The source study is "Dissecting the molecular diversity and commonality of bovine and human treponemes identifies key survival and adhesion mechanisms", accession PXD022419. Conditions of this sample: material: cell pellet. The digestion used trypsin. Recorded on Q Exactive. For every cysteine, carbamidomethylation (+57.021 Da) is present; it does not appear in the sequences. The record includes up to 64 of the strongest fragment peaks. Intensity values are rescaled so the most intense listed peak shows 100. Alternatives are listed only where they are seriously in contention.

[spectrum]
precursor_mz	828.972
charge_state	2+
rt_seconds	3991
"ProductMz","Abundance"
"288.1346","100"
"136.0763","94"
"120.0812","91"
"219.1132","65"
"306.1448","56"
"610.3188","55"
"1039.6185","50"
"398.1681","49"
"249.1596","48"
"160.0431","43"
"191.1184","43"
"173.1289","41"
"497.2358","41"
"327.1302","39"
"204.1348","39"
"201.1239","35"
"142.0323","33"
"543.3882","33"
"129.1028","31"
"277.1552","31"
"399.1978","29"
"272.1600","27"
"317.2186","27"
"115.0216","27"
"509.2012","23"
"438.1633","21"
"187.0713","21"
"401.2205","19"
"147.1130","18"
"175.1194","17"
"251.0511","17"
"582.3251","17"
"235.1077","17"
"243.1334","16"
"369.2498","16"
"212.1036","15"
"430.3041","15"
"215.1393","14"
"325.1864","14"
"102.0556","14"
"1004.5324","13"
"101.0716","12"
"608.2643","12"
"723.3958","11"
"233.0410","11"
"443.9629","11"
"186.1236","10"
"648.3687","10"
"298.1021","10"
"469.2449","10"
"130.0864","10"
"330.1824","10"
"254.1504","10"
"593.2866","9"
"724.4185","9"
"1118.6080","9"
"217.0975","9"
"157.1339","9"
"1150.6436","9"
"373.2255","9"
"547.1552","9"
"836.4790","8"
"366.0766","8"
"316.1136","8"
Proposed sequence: AFSLAQPNDAVLLLGK
Probability correct: 99%
Modified residues: none
Formula: C76H125N19O22
Calculated monoisotopic mass: 1655.9247 Da
Bonds covered: 8 of 15
Source protein: UDP-N-acetylmuramyl-tripeptide synthetase (murE, A0AA87NQ43)
Protein positions: 485-500
Observed mass: 1655.929 Da
Order taken from the database: A1-F2, L4-Q6, P7-V11
Fragment ions:
- 288.1346: b3-H2O
- 120.0812: imm F
- 219.1132: b2
- 306.1448: b3
- 610.3188: int(PNDAVL)
- 1039.6185: y10
- 398.1681: int(PNDA)
- 191.1184: a2
- 497.2358: int(PNDAV)
- 327.1302: int(PND)
- 204.1348: y2
- 543.3882: y5
- 129.1028: y1-H2O
- 272.1600: int(SLA)
- 317.2186: y3
- 401.2205: b4-H2O
- 147.1130: y1
- 430.3041: y4
- 101.0716: imm Q
- 186.1236: y2-H2O
- 130.0864: y1-NH3
- 254.1504: int(SLA-H2O)
- 1150.6436: y11-NH3